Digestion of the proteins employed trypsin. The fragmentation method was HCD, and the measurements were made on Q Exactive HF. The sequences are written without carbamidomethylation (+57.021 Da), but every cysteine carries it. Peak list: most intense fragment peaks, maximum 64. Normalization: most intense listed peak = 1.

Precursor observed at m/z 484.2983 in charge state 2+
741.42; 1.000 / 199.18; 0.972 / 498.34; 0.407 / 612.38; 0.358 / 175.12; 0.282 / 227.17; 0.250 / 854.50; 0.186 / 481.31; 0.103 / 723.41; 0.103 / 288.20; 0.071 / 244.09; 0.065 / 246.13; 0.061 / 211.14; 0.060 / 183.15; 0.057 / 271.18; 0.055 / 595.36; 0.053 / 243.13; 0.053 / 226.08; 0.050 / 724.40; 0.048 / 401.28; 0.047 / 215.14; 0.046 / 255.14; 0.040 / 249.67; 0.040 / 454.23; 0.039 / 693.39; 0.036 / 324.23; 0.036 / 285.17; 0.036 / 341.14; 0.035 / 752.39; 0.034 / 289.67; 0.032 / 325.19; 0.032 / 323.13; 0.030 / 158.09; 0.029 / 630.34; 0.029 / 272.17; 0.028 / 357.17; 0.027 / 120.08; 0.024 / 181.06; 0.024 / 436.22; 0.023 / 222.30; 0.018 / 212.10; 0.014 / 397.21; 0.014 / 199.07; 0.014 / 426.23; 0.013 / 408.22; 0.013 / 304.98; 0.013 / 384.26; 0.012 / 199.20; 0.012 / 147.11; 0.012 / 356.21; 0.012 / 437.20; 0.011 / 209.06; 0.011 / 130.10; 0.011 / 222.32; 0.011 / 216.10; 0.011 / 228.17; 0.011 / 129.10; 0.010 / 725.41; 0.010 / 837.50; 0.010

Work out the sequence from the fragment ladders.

Charge 2+ and m/z 484.2983 put the neutral mass of the precursor at 966.582 Da.

The y ions, taken from the C-terminus, build up from water plus a proton (19.018):
y1 175.12: +156.10 = R
y2 288.20: +113.08 = L/I
y3 401.28: +113.08 = L/I
y4 498.34: +97.06 = P
y5 612.38: +114.04 = N
y6 741.42: +129.04 = E
y7 854.50: +113.08 = L/I
MH+ minus the last y ion: 113.09 = L/I

b ions in order from the N-terminus, measured from a proton (1.007):
b2 227.17: +226.16 = a mass that would fit L/I + L/I
b3 356.21: +129.04 = E

The matched peptide reads LIENPLLR and has a calculated mass of 966.586 Da. The steps do not tell L from I, so the letters chosen there are not shown by the ladders.

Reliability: 0.99
Peak identities: 158.09 is y1-NH3; 175.12 is y1; 183.15 is internal-PL-CO; 199.18 is a2; 211.14 is internal-PL; 212.10 is internal-NP; 215.14 is internal-IE-CO; 216.10 is internal-EN-CO; 226.08 is internal-EN-H2O; 227.17 is b2; 243.13 is internal-IE; 244.09 is internal-EN; 249.67 is y4++; 271.18 is y2-NH3; 288.20 is y2; 323.13 is internal-ENP-H2O; 324.23 is internal-PLL; 325.19 is internal-NPL; 341.14 is internal-ENP; 356.21 is b3; 357.17 is internal-IEN; 384.26 is y3-NH3; 401.28 is y3; 454.23 is internal-IENP; 481.31 is y4-NH3; 498.34 is y4; 595.36 is y5-NH3; 612.38 is y5; 723.41 is y6-H2O; 724.40 is y6-NH3; 741.42 is y6; 854.50 is y7